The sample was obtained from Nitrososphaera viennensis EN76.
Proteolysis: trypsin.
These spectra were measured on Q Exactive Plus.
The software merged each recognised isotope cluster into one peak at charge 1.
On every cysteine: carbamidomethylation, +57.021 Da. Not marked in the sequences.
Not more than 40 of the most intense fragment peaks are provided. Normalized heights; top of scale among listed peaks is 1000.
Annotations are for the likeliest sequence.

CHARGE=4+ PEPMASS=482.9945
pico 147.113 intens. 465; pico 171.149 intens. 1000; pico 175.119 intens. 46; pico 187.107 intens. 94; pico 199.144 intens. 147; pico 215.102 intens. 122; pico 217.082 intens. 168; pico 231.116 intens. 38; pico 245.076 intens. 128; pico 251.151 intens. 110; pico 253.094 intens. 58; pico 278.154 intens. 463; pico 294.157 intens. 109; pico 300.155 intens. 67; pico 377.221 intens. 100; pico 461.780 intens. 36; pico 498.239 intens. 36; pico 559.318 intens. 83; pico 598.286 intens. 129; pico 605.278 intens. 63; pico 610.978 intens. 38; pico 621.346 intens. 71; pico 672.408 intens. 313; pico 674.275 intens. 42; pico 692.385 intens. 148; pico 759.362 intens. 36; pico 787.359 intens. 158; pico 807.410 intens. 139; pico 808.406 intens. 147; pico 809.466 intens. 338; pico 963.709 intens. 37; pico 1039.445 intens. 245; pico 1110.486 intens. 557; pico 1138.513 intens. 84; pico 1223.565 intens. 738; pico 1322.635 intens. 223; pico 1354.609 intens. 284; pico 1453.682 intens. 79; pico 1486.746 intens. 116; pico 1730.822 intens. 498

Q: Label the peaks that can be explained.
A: 147.113: y1, 171.149: a2, 187.107: int VD-CO, 199.144: b2, 215.102: int VD, 217.082: int DE-CO, 231.116: int MV, 245.076: int DE, 251.151: int LH, 253.094: int HD, 278.154: y2, 300.155: int DAL, 377.221: y3, 621.346: y5, 692.385: y6, 807.410: y7, 808.406: y14^2+, 1486.746: y13, 1730.822: y15

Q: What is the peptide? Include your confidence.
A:
* VVDEADRSLHDALMVMK [almost certain, 99%]

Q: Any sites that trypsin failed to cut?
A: 1, namely after R7.

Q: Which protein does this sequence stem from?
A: Archaeal thermosome (ths5, A0A060HJE7), residues 388 to 404.

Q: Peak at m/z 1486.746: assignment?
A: The peak at m/z 1486.746 is assigned to y13, which represents the last 13 residues (ADRSLHDALMVMK), charge 1+.